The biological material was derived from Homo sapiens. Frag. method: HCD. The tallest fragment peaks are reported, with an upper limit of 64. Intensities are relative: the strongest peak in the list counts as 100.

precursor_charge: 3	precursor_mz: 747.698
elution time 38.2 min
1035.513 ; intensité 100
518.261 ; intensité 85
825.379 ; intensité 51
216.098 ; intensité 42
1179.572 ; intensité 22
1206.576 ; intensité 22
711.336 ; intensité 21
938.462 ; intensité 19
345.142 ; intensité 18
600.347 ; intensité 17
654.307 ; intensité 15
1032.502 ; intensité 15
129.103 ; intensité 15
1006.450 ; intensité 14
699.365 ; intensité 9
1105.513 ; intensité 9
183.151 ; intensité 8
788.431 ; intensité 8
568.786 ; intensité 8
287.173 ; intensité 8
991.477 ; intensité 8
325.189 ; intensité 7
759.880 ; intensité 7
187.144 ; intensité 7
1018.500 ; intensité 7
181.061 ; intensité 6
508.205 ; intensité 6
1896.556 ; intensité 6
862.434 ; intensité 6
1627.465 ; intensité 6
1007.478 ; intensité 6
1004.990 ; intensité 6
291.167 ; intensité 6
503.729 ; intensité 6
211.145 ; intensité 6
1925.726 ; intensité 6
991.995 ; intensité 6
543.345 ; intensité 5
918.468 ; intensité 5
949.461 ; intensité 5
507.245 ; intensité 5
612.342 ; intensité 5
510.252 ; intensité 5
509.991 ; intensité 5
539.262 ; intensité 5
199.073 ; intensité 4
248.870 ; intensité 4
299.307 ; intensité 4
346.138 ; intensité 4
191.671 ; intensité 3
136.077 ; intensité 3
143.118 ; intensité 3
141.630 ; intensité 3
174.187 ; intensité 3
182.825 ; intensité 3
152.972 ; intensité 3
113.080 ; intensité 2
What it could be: {"SQEYSKPADVTPLNGFSEGSK": "high"}
Modified residues: none
Matched intensity: 71%
Source protein: Microtubule-associated protein 1B (MAP1B, P46821)
Protein positions: 1171-1191
Organism: Homo sapiens
Observed mass: 2240.072 Da
Stretches of unproven order: S1-Q2, S5-K6, P7-D9, S17-E18, G19-K21
Fragment annotation: 1035.513 [y10], 518.261 [y10++], 825.379 [y8], 216.098 [b2], 1206.576 [b11], 711.336 [y7], 938.462 [y9], 345.142 [b3], 654.307 [y6], 129.103 [y1-H2O], 1006.450 [b9], 1105.513 [b10], 183.151 [internal-PL-CO], 568.786 [y11++], 325.189 [internal-PLN], 759.880 [y15++], 1018.500 [y10-NH3], 508.205 [b4], 1004.990 [y19-NH3++], 291.167 [y3], 503.729 [b9++], 211.145 [internal-PL], 507.245 [y5], 199.073 [b2-NH3], 136.077 [imm(Y)]